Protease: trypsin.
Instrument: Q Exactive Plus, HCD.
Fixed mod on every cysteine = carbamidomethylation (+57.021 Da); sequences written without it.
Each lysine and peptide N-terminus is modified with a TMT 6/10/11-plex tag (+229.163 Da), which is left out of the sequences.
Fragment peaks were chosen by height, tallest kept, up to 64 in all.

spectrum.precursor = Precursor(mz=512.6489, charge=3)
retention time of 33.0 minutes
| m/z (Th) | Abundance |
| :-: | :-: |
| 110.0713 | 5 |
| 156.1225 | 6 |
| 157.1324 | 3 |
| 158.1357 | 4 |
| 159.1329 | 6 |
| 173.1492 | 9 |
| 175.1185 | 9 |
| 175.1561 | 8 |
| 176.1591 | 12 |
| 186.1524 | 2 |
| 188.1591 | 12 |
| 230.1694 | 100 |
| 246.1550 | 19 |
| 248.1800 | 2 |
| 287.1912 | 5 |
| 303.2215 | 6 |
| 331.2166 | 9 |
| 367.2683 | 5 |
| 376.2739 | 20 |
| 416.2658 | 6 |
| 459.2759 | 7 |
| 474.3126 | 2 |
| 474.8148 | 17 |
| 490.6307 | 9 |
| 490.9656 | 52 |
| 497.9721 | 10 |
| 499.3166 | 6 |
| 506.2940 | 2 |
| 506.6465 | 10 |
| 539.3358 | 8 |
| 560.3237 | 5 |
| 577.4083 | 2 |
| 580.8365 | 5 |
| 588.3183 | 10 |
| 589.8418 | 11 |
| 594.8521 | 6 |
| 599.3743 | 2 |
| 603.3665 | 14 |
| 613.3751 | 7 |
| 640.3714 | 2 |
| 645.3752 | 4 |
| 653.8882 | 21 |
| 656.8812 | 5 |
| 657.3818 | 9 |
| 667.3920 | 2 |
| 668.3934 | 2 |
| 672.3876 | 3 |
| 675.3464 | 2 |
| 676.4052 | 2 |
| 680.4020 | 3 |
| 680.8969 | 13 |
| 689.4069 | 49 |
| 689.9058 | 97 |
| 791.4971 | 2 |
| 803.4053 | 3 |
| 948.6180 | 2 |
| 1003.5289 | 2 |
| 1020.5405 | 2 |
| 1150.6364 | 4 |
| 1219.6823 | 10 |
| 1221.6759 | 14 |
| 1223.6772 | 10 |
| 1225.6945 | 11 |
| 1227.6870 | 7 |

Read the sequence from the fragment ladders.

The precursor has m/z 512.6489 and charge 3+, which gives a neutral mass of 1534.925 Da.

b-ion series, N-terminus onward, starting at 1.007 (a proton):
b1 331.2166: +330.2093 = T with the terminal +229.16
b2 459.2759: +128.0593 = Q
b3 588.3183: +129.0424 = E
b4 675.3464: +87.0281 = S
b5 803.4053: +128.0589 = Q
What is left from the last b ion to MH+ less water: 714.52 = perhaps K(+229.16) + K(+229.16)

From these steps alone: TQESQ[714.52].

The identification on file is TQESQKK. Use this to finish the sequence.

714.52 = K[TMT6plex]K[TMT6plex] (calculated 714.516)
Total: 1534.929 Da calculated, 1534.925 Da from the precursor.

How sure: 0.99
Ions assigned: 376.2739 = y1+, 367.2683 = y2++, 948.6180 = y4+, 474.8148 = y4++, 539.3358 = y5++, 603.3665 = y6++, 331.2166 = b1+, 459.2759 = b2+, 588.3183 = b3+, 675.3464 = b4+, 803.4053 = b5+, 580.8365 = b6++, 594.8521 = y6-NH3++, 303.2215 = a1+, 560.3237 = a3+, 506.6465 = parent-H2O+++, 230.1694 = cleaved tag